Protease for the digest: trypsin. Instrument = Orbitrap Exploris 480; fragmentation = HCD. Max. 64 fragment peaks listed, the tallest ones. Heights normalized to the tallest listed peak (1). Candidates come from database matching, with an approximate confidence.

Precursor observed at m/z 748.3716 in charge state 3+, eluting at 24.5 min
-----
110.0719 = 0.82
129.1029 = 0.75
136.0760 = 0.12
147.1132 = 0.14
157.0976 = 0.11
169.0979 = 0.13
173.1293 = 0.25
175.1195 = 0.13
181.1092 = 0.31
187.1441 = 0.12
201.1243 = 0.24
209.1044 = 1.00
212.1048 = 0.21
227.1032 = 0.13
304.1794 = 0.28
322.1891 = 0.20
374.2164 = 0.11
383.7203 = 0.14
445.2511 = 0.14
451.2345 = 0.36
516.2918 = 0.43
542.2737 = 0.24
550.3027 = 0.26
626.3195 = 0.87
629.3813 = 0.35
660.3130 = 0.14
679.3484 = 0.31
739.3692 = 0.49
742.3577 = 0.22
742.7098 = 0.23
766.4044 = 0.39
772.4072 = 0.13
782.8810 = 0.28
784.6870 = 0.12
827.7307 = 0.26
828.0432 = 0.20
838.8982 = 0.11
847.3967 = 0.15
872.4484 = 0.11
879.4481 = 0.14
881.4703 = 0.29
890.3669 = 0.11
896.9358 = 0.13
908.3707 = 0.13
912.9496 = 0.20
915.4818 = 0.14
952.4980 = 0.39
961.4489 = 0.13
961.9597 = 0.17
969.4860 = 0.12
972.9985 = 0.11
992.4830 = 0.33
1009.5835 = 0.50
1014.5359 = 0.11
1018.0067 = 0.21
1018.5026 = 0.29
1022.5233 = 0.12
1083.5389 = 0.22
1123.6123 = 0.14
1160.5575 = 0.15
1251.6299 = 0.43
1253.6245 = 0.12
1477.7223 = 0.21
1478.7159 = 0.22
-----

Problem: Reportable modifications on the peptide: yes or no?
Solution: No reportable modification.

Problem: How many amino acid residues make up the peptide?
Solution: Number of residues: 22.

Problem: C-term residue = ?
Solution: Arginine (R).

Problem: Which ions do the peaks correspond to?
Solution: 175.1195: y1 +R | 374.2164: y4 +AGA | 445.2511: y5 +A | 516.2918: y6 +A | 629.3813: y7 +L | 383.7203: y8++ +H | 881.4703: y9 +D | 952.4980: y10 +A | 1083.5389: y11 +M | 542.2737: y11++ | 1251.6299: y13 +PA | 626.3195: y13++ | 1477.7223: y15 +PE | 739.3692: y15++ | 782.8810: y16++ +S | 847.3967: y17++ +E | 896.9358: y18++ +V | 961.4489: y19++ +E | 1018.0067: y20++ +L | 209.1044: b2 +HA | 322.1891: b3 +L | 451.2345: b4 +E | 550.3027: b5 +V | 679.3484: b6 +E | 992.4830: b9 +SPE | 1160.5575: b11 +PA | 838.8982: y17-NH3++ | 304.1794: b3-H2O | 961.9597: b19-H2O++ | 181.1092: a2 | 742.3577: precursor-H2O+++ | 169.0979: int PA | 227.1032: int PE | 110.0719: immonium H | 1018.5026: y20++ iso1 | 1478.7159: y15 iso1

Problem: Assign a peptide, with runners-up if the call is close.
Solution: HALEVESPEPAMADHLAAAGAR
Estimated confidence: 0.99
Also possible: none close